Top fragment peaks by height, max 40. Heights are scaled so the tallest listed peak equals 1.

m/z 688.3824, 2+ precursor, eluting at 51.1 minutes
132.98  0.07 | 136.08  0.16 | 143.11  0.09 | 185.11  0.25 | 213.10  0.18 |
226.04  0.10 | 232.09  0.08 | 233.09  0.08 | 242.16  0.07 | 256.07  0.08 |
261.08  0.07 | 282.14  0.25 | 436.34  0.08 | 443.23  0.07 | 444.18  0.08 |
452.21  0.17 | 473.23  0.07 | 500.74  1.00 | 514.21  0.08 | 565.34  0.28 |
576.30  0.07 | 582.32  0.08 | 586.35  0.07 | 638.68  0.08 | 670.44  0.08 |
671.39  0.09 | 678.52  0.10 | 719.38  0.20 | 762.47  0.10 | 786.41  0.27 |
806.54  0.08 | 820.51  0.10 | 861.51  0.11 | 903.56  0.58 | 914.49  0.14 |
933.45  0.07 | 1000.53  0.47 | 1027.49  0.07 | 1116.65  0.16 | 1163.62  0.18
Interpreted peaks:
| m/z | ion |
|---|---|
| 185.11 | y1 +R(+10) |
| 282.14 | y2 +P |
| 565.34 | y5 +PGE |
| 678.52 | y6 +L |
| 806.54 | y7 +Q |
| 903.56 | y8 +P |
| 452.21 | y8++ |
| 1000.53 | y9 +P |
| 500.74 | y9++ |
| 1163.62 | y10 +Y |
| 582.32 | y10++ |
| 213.10 | b2 +IV |
| 473.23 | b4 +YP |
| 443.23 | y8-H2O++ |
| 670.44 | a6 |
| 136.08 | imm(Y) |
Peptide: IVYPPQLPGEPR(+10) (99%)
Modified residues: a heavy SILAC label on R12 | Chemical formula: C58[13C]6H100N12[15N]4O17 | Intensity explained: 63% | Backbone bonds with an ion: 8 of 11 | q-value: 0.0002 | From protein: Large ribosomal subunit protein uL22m (MRPL22, Q9NWU5) | Organism: Homo sapiens | Precursor neutral mass: 1374.750 Da | Stretches of unproven order: I1-V2, P8-E10

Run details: The sample analysed here came from Homo sapiens. Experimental condition: strain: HEK293 Flp-In T-REx; material: whole cell lysate; medium: SILAC DMEM high glucose with 10% dialyzed FBS; time: 72 h after siRNA transfection; silac mix: TRABD siRNA versus non-targeting siRNA. Proteins were subjected to digestion with trypsin. Instrument and fragmentation method: Orbitrap Ascend, HCD. MS2 resolution: low (0.5 m/z tolerance).